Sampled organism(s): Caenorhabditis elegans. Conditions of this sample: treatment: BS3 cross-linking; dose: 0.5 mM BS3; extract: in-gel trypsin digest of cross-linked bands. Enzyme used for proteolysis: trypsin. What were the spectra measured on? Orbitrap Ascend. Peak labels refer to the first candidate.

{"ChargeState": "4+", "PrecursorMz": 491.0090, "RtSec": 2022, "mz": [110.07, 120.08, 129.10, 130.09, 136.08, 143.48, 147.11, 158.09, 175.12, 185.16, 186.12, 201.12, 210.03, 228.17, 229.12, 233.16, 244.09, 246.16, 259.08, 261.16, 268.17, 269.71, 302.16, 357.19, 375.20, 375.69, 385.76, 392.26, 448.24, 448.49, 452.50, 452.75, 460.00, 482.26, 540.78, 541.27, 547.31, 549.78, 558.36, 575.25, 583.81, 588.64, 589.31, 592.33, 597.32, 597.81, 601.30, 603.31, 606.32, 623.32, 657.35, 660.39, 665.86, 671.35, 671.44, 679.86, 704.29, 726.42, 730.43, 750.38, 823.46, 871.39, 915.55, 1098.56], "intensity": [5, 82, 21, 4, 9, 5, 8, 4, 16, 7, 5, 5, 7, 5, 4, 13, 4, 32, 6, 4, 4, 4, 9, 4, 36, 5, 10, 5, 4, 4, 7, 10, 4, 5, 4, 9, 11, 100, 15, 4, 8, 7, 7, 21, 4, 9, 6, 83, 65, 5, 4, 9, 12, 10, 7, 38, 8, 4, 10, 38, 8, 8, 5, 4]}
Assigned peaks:
120.08 → immonium F
158.09 → y1-NH3
175.12 → y1
201.12 → int(DL-CO)
228.17 → b2
229.12 → int(DL)
233.16 → int(LF-CO)
244.09 → int(QD)
246.16 → y2
261.16 → int(LF)
302.16 → y5^2
357.19 → y3-H2O
375.20 → y3
375.69 → y6^2
540.78 → b9-H2O^2
541.27 → b9-NH3^2
549.78 → b9^2
597.32 → b10-H2O^2
597.81 → b10-NH3^2
603.31 → y5
606.32 → b10^2
671.35 → b11-NH3^2
679.86 → b11^2
726.42 → b6
750.38 → y6
1098.56 → b9
Best hit: VKNQK[Carbamidomethyl]AEQDLFIDEAR
Chance of being right: 20%
Other possibilities: [Carbamidomethyl]-VKNQKAEQDLFIDEAR (10%); VK[Carbamidomethyl]NQKAEQDLFIDEAR (5%)
The peaks do not settle the modification site.